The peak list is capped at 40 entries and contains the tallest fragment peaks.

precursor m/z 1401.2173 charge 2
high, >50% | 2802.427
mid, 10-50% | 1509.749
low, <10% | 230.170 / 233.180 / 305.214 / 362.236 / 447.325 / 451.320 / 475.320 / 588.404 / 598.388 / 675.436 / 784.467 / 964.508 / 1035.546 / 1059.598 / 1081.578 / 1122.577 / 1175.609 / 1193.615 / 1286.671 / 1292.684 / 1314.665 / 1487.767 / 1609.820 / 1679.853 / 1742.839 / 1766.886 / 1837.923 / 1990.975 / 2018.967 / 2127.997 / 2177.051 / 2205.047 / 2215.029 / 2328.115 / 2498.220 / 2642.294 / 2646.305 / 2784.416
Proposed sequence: [+304.2071]-GILSC[+57.0215]EASAVPMAEFQWFK[+304.2071] + a sodium ion in place of a proton (+21.982 Da) (site open)
How sure: good
Taxon: Rattus norvegicus
Measured neutral mass: 2800.420 Da
Labelled peaks:
305.214 → tag ion
362.236 → b1
447.325 → a2
451.320 → y1
475.320 → b2
588.404 → b3
598.388 → y2
675.436 → b4
784.467 → y3
964.508 → b6
1035.546 → b7
1059.598 → y5
1122.577 → b8
1175.609 → b9-H2O
1193.615 → b9
1292.684 → b10
1509.749 → y9
1679.853 → y11
1742.839 → b14
1766.886 → y12
1837.923 → y13

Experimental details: The sample originates from Rattus norvegicus. Sample details: material: hippocampus; time: aged (70 weeks old at start); tmt mix: ethanol gavage and water gavage rats; fraction: 12. Enzyme: trypsin. Instrument | Q Exactive HF.